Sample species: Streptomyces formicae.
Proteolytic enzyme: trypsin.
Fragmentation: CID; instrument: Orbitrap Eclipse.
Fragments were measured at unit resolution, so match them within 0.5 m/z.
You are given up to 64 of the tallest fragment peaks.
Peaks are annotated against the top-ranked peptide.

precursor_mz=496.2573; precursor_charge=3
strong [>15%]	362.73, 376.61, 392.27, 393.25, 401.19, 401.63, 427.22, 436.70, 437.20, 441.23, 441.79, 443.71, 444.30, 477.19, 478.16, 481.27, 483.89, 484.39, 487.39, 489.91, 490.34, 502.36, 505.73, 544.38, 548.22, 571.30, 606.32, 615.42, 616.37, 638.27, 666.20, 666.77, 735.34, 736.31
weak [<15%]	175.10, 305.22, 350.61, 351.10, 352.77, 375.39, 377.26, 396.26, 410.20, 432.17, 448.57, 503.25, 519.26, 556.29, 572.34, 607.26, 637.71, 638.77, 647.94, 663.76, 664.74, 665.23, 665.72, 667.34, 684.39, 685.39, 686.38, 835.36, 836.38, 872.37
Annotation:
ion	m/z
y1	175.10
y5	477.19
y7	735.34
y8	872.37
y8^2	436.70
y11^2	556.29
b3	544.38
b4	615.42
b6^2	441.23
b7^2	505.73
y6 or b10^2	606.32
prec-H2O^3	490.34
b4+i	616.37
y7+i	736.31
Rank 1: [TMTpro]-APAAHEEGGSTR
Conf.: very high
PTMs: a TMTpro tag on the N-terminus
Chemical formula: C55[13C]7H100N18[15N]2O22
Monoisotopic mass: 1485.7497 Da
Cleavages seen: 7 of 11
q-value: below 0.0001
Taxon: Streptomyces formicae